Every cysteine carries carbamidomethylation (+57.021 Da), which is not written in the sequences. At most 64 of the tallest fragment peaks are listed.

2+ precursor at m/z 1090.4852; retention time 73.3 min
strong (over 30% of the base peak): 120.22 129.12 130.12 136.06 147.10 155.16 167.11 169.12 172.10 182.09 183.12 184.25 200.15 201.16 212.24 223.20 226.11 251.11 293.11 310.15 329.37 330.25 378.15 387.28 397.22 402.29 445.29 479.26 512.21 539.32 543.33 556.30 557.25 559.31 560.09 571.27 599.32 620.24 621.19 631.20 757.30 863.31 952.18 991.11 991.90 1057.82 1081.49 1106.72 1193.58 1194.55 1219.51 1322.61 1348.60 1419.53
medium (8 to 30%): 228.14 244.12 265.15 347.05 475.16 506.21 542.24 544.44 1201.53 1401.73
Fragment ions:
| m/z | ion |
|---|---|
| 147.10 | y1 |
| 310.15 | y2 |
| 397.22 | y3 |
| 512.21 | y4 |
| 1219.51 | y10 |
| 1348.60 | y11 |
| 1419.53 | y12 |
| 991.11 | y17^2+ |
| 200.15 | b2 |
| 347.05 | b3 |
| 129.12 | y1-H2O |
| 1201.53 | y10-H2O |
| 1401.73 | y12-H2O |
| 182.09 | b2-H2O |
| 631.20 | b6-NH3 |
| 172.10 | a2 |
| 1081.49 | precursor-H2O^2+ |
| 120.22 | immonium F |
| 136.06 | immonium Y |
Sequence: QAFDDAIAELDTLNEDSYK with a sodium ion in place of a proton (+21.982 Da); the site is not settled - high, 90%
Source protein: 14-3-3 protein eta (YWHAH, Q04917); Organism: Homo sapiens

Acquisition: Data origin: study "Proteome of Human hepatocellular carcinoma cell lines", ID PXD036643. Species of origin: Homo sapiens. Cells lysed in T-PER with sonication, FASP trypsin digestion, high-pH reversed-phase tip fractionation into six fractions; nanoLC C18 80-min gradient on Orbitrap Fusion Lumos, DDA with HCD and ion-trap MS2. Experimental condition: run type: fraction series; strain: HCCLM3; material: cultured cells; health: hepatocellular carcinoma; medium: DMEM with 10% fetal bovine serum; extract: whole-cell lysate tryptic peptides, high-pH reversed-phase fractionated; fraction: 3. The digesting enzyme was trypsin. Note that fragmentation was by HCD. Fragments were measured at unit resolution, so match them within 0.5 m/z.